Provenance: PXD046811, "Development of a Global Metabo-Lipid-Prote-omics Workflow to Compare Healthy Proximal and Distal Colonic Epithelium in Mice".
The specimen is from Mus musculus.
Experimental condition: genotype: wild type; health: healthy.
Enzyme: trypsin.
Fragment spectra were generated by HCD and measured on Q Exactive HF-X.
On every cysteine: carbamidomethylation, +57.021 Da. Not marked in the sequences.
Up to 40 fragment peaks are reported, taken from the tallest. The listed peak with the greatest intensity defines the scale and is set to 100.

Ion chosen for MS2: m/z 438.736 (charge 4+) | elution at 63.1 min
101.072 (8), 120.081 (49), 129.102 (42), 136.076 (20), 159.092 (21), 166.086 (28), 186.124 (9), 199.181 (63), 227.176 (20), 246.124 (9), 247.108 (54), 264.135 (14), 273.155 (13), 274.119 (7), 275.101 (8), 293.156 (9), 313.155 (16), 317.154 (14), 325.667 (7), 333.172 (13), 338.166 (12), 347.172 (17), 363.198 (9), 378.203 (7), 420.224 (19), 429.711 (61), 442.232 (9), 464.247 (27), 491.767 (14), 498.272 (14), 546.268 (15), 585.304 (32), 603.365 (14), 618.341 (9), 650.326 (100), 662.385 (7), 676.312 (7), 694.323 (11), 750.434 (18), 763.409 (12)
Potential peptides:
* KDLEQGVVGAHGLLCR, 90%
Modified residues: only the fixed ones
Molecular formula: C74H126N24O23S
Calculated monoisotopic mass: 1750.9148 Da
Matched intensity: 6%
Backbone bonds with an ion: 4 of 15
Peak annotations: 618.341 is y5 | 378.203 is y6 2+ | 442.232 is y8 2+ | 491.767 is y9 2+ | 101.072 is imm(Q)
Another precursor seems to contribute: LLWTTSR [z=2] - 227.176 is b2 | 363.198 is y3 | 464.247 is y4 | 650.326 is y5 | 763.409 is y6